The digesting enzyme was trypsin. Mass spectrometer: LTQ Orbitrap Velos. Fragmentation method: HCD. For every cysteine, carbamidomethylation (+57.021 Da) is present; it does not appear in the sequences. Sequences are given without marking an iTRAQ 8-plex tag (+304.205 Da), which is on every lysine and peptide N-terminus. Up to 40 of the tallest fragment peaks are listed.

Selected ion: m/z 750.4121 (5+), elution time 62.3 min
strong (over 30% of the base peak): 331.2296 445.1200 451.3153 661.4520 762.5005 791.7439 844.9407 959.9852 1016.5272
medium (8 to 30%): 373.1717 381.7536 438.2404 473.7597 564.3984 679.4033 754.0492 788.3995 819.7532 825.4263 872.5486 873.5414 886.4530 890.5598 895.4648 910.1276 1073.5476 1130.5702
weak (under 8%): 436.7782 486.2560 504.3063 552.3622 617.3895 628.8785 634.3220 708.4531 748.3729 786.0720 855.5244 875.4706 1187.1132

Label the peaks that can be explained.
y1 = 451.3153, y2 = 564.3984, y3 = 661.4520, y3++ = 331.2296, y4 = 762.5005, y4++ = 381.7536, y5 = 890.5598, b2 = 504.3063, b3 = 617.3895, b5 = 875.4706, b12++ = 788.3995, b13++ = 844.9407, b14++ = 895.4648, b15++ = 959.9852, b16++ = 1016.5272, b17++ = 1073.5476, b18++ = 1130.5702, b19++ = 1187.1132, y5-H2O = 872.5486, y5-NH3 = 873.5414, y5-H2O++ = 436.7782, y9-H2O++ = 628.8785, y10-H2O++ = 679.4033, b14-H2O++ = 886.4530, int(EAAT) = 373.1717

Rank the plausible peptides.
QALEEAATADRDITEINNLTAEAIQTPLK [0.99]

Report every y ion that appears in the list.
y1, y2, y3, y4 and y5.